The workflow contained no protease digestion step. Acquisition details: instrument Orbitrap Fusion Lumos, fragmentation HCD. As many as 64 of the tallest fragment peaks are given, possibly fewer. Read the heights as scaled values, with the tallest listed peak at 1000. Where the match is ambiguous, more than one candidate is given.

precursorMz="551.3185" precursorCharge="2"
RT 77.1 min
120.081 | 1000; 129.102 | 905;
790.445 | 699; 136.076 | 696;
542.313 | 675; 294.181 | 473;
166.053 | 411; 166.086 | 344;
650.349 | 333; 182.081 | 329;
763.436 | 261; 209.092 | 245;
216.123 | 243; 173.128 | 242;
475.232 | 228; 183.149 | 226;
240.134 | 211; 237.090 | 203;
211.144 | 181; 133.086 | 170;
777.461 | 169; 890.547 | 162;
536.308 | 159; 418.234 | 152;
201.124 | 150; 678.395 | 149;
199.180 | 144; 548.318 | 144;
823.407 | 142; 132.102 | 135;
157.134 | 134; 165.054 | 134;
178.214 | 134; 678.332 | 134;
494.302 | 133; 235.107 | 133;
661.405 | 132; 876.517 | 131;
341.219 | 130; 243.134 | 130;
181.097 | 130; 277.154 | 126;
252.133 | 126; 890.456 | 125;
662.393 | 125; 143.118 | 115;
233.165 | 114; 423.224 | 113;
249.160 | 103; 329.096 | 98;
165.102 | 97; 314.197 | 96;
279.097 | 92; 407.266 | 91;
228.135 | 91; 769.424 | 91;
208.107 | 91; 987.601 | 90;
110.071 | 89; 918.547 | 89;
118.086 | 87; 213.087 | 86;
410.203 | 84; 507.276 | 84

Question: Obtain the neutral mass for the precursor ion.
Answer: Computed: 1100.622 Da. Method: (m/z − 1.00728) × 2.

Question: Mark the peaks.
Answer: 166.09 (y1), 294.18 (y2), 423.22 (y3), 536.31 (y4), 650.35 (y5), 763.44 (y6), 876.52 (y7), 277.15 (y2-NH3), 208.11 (b2-H2O), 209.09 (b2-NH3), 548.32 (b5-H2O), 661.41 (b6-H2O), 662.39 (b6-NH3), 790.45 (b7-H2O), 918.55 (b8-H2O), 542.31 (prec-H2O^2+), 341.22 (ILN internal), 120.08 (imm(F))

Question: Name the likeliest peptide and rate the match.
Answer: QPILNLEKF
Assignment confidence: 0.99
Competing matches: none found

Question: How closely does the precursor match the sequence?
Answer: Theory gives m/z 551.3188; the error is then -0.5 ppm.